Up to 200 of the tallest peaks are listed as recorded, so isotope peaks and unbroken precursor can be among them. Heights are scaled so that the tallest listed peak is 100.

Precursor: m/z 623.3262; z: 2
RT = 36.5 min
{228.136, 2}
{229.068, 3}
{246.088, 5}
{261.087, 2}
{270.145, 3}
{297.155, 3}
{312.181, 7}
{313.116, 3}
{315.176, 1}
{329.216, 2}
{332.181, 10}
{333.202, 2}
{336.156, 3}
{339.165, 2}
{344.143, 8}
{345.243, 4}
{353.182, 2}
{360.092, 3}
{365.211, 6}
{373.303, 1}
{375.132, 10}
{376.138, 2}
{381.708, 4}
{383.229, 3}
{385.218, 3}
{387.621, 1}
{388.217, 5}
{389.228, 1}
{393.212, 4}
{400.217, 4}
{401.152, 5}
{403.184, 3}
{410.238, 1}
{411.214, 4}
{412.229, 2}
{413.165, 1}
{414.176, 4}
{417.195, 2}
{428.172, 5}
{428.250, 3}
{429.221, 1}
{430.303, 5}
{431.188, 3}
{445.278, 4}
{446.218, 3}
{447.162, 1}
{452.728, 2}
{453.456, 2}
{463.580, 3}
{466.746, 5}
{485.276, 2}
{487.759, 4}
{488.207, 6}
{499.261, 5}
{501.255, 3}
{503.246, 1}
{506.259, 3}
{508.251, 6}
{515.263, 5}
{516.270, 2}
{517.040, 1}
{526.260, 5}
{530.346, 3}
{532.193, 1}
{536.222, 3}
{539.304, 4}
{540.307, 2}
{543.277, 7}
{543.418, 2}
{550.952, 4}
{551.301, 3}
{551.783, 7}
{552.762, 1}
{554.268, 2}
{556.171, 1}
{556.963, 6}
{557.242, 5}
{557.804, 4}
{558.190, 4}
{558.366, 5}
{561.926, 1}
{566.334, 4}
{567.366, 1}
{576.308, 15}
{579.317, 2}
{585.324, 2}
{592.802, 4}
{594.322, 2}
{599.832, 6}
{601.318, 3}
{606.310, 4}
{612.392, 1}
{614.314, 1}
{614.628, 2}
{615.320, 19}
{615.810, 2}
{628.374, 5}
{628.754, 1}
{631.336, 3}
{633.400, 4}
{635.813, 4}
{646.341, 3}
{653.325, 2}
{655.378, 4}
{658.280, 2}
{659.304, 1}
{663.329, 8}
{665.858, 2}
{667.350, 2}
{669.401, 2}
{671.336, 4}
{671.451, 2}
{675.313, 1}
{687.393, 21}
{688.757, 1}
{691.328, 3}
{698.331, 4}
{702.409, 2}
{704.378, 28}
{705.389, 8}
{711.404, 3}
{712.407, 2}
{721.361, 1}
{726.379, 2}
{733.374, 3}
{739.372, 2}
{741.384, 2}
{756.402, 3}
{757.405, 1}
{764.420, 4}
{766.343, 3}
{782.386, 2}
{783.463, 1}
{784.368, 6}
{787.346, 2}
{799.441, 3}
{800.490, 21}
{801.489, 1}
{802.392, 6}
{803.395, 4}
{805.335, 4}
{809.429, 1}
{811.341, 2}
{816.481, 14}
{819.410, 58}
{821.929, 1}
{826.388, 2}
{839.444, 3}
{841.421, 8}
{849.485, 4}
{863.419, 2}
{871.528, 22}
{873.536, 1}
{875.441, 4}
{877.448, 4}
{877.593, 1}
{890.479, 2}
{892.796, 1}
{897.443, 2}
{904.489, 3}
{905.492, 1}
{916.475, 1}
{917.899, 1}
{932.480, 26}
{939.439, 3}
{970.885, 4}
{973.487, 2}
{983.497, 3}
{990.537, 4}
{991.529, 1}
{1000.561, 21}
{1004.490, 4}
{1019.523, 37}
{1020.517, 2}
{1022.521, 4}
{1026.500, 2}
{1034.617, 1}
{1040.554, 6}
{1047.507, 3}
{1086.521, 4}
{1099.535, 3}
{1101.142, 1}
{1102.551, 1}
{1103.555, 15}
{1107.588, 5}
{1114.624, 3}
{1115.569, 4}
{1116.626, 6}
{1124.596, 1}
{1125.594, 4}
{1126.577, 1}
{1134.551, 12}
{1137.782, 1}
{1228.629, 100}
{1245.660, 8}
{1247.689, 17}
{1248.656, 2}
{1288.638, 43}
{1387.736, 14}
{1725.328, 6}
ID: MNEALEQLGIK
Certainty: fairly high
Other contenders: none
Modifications: none | Calculated mass: 1244.6435 Da | Error: -4.5 ppm | Bond coverage: 8 of 10 | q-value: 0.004 | Organism: Flavobacterium johnsoniae | Specificity: one end was not made by the enzyme | Order not shown by the fragments: L8-I10
Matched peaks: 871.528 = y8 | 1000.561 = y9 | 687.393 = y6 | 800.490 = y7 | 375.132 = b3 | 558.366 = y5 | 430.303 = y4 | 246.088 = b2 | 557.804 = y10++ | 1114.624 = y10 | 1099.535 = b10 | 669.401 = y6-H2O | 376.138 = b3 13C | 783.463 = y7-NH3 | 801.489 = y7 13C | 614.314 = precursor-H2O++

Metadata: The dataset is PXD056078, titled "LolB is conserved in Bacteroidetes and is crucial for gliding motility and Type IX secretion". The sample derives from Flavobacterium johnsoniae. The proteins had been digested by trypsin. For these measurements the instrument was timsTOF Pro.